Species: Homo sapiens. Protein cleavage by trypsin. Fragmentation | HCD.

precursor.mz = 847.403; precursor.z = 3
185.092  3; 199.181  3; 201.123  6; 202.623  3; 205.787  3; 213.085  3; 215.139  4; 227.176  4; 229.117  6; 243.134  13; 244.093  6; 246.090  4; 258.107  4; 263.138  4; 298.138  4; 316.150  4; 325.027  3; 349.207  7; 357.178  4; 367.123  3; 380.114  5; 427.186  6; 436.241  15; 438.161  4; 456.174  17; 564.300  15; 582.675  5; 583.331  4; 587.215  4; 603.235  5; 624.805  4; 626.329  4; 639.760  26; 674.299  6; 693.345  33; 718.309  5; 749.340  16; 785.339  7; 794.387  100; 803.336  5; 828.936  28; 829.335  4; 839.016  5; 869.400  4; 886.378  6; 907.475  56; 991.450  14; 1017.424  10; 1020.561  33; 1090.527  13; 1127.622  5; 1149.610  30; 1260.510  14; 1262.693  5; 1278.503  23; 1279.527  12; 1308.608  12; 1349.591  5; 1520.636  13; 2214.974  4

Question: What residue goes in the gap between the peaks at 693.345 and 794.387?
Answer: The observed gap, 101.042, agrees with the residue mass of threonine (T), 101.048.

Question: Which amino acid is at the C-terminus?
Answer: Lysine, symbol K.

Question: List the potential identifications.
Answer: EVSETQETMNELELLTEQSTTK
Certainty: 99%

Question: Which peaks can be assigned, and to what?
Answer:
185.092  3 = unassigned; 199.181  3 = internal LL-CO; 201.123  6 = a2; 202.623  3 = unassigned; 205.787  3 = unassigned; 213.085  3 = unassigned; 215.139  4 = internal LT; 227.176  4 = internal LL; 229.117  6 = b2; 243.134  13 = internal EL; 244.093  6 = internal NE; 246.090  4 = internal MN; 258.107  4 = internal QE; 263.138  4 = unassigned; 298.138  4 = b3-H2O; 316.150  4 = b3; 325.027  3 = unassigned; 349.207  7 = y3; 357.178  4 = internal NEL; 367.123  3 = unassigned; 380.114  5 = unassigned; 427.186  6 = b4-H2O; 436.241  15 = y4; 438.161  4 = unassigned; 456.174  17 = unassigned; 564.300  15 = y5; 582.675  5 = unassigned; 583.331  4 = unassigned; 587.215  4 = unassigned; 603.235  5 = unassigned; 624.805  4 = unassigned; 626.329  4 = unassigned; 639.760  26 = unassigned; 674.299  6 = b6; 693.345  33 = y6; 718.309  5 = unassigned; 749.340  16 = unassigned; 785.339  7 = b7-H2O; 794.387  100 = y7; 803.336  5 = b7; 828.936  28 = unassigned; 829.335  4 = unassigned; 839.016  5 = unassigned; 869.400  4 = unassigned; 886.378  6 = b8-H2O; 907.475  56 = y8; 991.450  14 = unassigned; 1017.424  10 = b9-H2O; 1020.561  33 = y9; 1090.527  13 = unassigned; 1127.622  5 = unassigned; 1149.610  30 = y10; 1260.510  14 = b11-H2O; 1262.693  5 = y11; 1278.503  23 = b11; 1279.527  12 = unassigned; 1308.608  12 = unassigned; 1349.591  5 = unassigned; 1520.636  13 = b13; 2214.974  4 = unassigned

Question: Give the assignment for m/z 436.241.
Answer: The identity of the m/z 436.241 peak is y4: the last 4 residues (STTK), charge 1+.

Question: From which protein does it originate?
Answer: Centromere-associated protein E (CENPE, Q02224), residues 1297 to 1318.

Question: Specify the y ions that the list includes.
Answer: y3, y4, y5, y6, y7, y8, y9, y10 and y11.

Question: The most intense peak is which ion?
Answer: The ion at m/z 794.387 is y7, corresponding to the last 7 residues (TEQSTTK), charge 1+.